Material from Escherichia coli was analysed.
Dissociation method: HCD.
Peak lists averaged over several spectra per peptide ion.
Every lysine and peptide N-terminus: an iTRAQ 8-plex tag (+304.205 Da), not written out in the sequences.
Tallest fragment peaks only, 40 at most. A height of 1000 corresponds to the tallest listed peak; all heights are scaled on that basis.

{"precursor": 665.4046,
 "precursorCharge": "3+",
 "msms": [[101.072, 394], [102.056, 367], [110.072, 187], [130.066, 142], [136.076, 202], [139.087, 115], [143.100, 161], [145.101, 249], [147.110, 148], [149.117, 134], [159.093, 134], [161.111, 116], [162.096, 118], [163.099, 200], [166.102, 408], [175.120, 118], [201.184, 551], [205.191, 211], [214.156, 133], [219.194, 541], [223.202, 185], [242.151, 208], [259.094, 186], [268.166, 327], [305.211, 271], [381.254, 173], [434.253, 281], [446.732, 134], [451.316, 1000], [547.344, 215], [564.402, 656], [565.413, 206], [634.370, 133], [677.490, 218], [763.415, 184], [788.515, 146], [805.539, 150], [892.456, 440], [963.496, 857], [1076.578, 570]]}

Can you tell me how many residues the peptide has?
Residues: 12.

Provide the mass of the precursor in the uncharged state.
First m/z − 1.00728, then × 3: 1993.192 Da.

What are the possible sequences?
ELSEEALIQILK, 99%

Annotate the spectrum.
101.072 = imm(Q), 102.056 = imm(E), 214.156 = int. IQ-CO, 242.151 = int. IQ, 259.094 = int. EE, 305.211 = tag ion, 434.253 = b1, 451.316 = y1, 547.344 = b2, 564.402 = y2, 565.413 = y2 isotope, 634.370 = b3, 677.490 = y3, 763.415 = b4, 788.515 = y4-NH3, 805.539 = y4, 892.456 = b5, 963.496 = b6, 1076.578 = b7

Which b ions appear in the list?
b1, b2, b3, b4, b5, b6 and b7.

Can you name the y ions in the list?
y1, y2, y3 and y4.

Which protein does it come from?
ATP-dependent Clp protease ATP-binding subunit ClpX (clpX, P0A6H1), residues 316 to 327.